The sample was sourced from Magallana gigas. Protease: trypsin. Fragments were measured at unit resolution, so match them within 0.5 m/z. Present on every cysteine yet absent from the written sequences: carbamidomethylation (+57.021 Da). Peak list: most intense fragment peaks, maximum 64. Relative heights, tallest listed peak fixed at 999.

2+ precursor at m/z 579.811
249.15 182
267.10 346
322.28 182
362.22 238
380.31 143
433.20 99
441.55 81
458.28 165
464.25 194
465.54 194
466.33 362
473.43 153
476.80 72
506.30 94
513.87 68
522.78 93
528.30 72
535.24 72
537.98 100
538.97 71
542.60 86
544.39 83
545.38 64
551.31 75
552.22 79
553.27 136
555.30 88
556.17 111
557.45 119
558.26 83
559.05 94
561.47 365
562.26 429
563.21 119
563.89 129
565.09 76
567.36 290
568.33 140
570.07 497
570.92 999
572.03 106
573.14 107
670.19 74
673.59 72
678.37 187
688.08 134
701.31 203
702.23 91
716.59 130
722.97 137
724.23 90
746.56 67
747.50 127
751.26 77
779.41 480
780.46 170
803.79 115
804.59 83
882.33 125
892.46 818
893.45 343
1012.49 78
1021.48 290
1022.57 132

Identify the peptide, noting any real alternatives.
HEITGYPTLK (firm)

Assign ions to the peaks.
y4 458.28; y6 678.37; y7 779.41; y8 892.46; y9 1021.48; b2 267.10; b3 380.31; b6 701.31; b9 1012.49; b2-H2O 249.15; b3-H2O 362.22; parent-H2O^2 570.92; b6+i 702.23; y7+i 780.46; y8+i 893.45; y9+i 1022.57

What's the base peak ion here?
The peak at m/z 570.92 belongs to parent-H2O^2, i.e. the whole peptide after loss of water.

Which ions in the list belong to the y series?
y4, y6, y7, y8 and y9.

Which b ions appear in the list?
b2, b3, b6 and b9.

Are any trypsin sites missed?
The peptide contains none.